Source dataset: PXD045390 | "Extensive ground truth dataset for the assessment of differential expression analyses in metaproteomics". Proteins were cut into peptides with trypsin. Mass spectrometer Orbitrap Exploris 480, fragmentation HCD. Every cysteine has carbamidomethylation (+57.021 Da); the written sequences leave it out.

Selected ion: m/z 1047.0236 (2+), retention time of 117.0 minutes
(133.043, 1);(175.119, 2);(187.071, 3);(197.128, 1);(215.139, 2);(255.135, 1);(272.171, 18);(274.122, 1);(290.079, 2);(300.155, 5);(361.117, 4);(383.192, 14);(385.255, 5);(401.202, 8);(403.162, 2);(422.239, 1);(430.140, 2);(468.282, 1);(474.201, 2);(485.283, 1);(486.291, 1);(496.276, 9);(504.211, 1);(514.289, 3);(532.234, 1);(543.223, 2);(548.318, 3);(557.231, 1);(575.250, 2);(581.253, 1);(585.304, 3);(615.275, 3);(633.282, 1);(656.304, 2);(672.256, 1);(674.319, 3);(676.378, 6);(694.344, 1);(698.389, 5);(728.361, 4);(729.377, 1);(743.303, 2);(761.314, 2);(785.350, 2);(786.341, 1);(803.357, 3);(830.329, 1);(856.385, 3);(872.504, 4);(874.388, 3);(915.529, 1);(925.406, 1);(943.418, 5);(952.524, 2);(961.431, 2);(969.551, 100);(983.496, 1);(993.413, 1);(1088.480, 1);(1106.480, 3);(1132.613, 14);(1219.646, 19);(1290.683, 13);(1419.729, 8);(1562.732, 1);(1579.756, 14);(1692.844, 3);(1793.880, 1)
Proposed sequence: DALTLCEASYPPVQYIPR, probability 0.99
Modifications: only the fixed ones | Error: +1.3 ppm | Measured neutral mass: 2092.033 Da
Peak assignments:
969.551  y8
1219.646  y10
272.171  y2
1132.613  y9
1579.756  y13
383.192  b4-H2O
1290.683  y11
496.276  b5-H2O
1419.729  y12
401.202  b4
676.378  y5
943.418  b9-H2O
698.389  internal PPVQYI
300.155  b3
385.255  y3
872.504  y7
361.117  internal CEA
874.388  b8
514.289  b5
548.318  y4
1692.844  y14
674.319  b6
1106.480  b10-H2O
803.357  b7
856.385  b8-H2O
187.071  b2
585.304  internal PPVQY
785.350  b7-H2O
290.079  internal CE
952.524  y8-NH3
656.304  b6-H2O
215.139  internal LT
175.119  y1
961.431  b9
474.201  internal LCEA
403.162  internal LCE
422.239  internal PPVQ
274.122  internal LC
197.128  internal PV
133.043  immonium C(cam)
1793.880  y15
504.211  internal TLCE
1562.732  y13-NH3
486.291  a5